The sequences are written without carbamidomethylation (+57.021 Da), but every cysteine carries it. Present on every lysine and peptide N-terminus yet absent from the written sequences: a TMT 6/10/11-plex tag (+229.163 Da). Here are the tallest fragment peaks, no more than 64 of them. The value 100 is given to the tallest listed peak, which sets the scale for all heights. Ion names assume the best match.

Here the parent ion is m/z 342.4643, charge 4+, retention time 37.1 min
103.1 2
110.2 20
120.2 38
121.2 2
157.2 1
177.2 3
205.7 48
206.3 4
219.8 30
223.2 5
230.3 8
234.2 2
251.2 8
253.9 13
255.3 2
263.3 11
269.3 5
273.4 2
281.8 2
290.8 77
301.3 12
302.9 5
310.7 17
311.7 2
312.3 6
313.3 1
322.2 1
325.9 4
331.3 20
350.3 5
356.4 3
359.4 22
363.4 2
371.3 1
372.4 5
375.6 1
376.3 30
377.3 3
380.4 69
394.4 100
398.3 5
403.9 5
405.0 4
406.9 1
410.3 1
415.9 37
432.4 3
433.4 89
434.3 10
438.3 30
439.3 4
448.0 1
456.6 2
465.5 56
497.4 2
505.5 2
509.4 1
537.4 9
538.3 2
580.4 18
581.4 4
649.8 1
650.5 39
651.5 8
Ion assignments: 376.3 = y1, 433.4 = y2, 580.4 = y3, 290.8 = y3^2, 359.4 = y4^2, 415.9 = y5^2, 465.5 = y6^2, 310.7 = y6^3, 301.3 = b1, 438.3 = b2, 219.8 = b2^2, 537.4 = b3, 269.3 = b3^2, 650.5 = b4, 325.9 = b4^2, 394.4 = b5^2, 263.3 = b5^3, 331.3 = b7^3, 273.4 = a1, 110.2 = imm(H), 120.2 = imm(F), 377.3 = y1 iso1, 434.3 = y2 iso1, 439.3 = b2 iso1, 538.3 = b3 iso1, 581.4 = y3 iso1, 651.5 = b4 iso1
Match: AHVLHFGK
Confidence: 99%
Modified residues: only the fixed ones
Chemical formula: C59[13C]8H105N15[15N]2O13
Intensity explained: 75%
Bonds covered: 7 of 7
Taxon: Homo sapiens
Stretches of unproven order: none

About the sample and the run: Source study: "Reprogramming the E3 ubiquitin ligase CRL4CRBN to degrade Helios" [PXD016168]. The sample under study is from Homo sapiens. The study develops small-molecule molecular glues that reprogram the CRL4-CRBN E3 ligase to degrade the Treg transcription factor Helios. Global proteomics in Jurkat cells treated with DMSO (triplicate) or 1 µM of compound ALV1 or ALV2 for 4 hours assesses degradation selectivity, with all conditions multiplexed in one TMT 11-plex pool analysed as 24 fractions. Conditions of this sample: run type: fraction series; strain: Jurkat; material: cells; health: T-cell acute lymphoblastic leukemia cell line; time: 4 hours; tmt channels: vehicle (DMSO) x3, ALV1 1 µM, ALV2 1 µM; fraction: 11. enzyme=trypsin. Recorded with CID fragmentation (instrument: Orbitrap Fusion Lumos). Fragment m/z values are accurate only to about 0.5.